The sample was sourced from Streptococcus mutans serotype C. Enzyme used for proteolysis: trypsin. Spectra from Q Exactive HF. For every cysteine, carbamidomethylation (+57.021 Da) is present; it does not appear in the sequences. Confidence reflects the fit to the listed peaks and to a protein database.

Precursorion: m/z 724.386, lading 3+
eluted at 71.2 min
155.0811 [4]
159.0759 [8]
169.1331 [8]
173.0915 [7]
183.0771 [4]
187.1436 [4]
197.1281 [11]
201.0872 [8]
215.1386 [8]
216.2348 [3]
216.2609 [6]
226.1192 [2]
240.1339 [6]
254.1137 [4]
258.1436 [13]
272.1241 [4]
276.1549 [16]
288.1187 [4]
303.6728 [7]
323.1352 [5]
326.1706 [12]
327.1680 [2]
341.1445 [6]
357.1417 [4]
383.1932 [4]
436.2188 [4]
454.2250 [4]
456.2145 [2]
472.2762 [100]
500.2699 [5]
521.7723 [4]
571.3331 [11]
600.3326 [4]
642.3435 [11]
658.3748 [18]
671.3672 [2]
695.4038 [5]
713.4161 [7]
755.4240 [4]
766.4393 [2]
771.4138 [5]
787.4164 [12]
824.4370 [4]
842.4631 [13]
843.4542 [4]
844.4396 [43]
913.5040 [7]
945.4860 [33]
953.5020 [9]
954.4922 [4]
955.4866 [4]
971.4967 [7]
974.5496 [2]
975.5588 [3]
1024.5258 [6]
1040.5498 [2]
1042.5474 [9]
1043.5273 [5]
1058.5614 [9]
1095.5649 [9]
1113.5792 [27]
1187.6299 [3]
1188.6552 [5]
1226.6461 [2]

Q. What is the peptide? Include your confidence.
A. EAASLKIEEAALTGESVPVEK, probability 0.99

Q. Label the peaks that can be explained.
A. 276.1549 [y2+]; 472.2762 [y4+]; 658.3748 [y6+]; 787.4164 [y7+]; 844.4396 [y8+]; 945.4860 [y9+]; 1058.5614 [y10+]; 201.0872 [b2+]; 272.1241 [b3+]; 600.3326 [b6+]; 713.4161 [b7+]; 842.4631 [b8+]; 971.4967 [b9+]; 1042.5474 [b10+]; 521.7723 [b10++]; 1113.5792 [b11+]; 1226.6461 [b12+]; 258.1436 [y2-H2O+]; 1040.5498 [y10-H2O+]; 183.0771 [b2-H2O+]; 254.1137 [b3-H2O+]; 341.1445 [b4-H2O+]; 454.2250 [b5-H2O+]; 695.4038 [b7-H2O+]; 824.4370 [b8-H2O+]; 953.5020 [b9-H2O+]; 1024.5258 [b10-H2O+]; 1095.5649 [b11-H2O+]; 173.0915 [a2+]; 159.0759 [int(AS)]; 169.1331 [int(VP-CO)]; 187.1436 [int(LT-CO)]; 197.1281 [int(VP)]; 215.1386 [int(LT)]; 288.1187 [int(TGE)]; 326.1706 [int(PVE)]; 500.2699 [int(KIEE)]

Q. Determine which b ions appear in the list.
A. b2, b3, b6, b7, b8, b9, b10, b11 and b12.

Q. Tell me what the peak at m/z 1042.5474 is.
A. The ion b10+ accounts for m/z 1042.5474: the first 10 residues (EAASLKIEEA), charge 1+.

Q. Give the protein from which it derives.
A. P-type Ca(2+) transporter (IGS65_004415, A0AAX1K4V7), residues 163 to 183.

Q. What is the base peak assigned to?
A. m/z 472.2762 represents y4+, namely the last 4 residues (PVEK), charge 1+.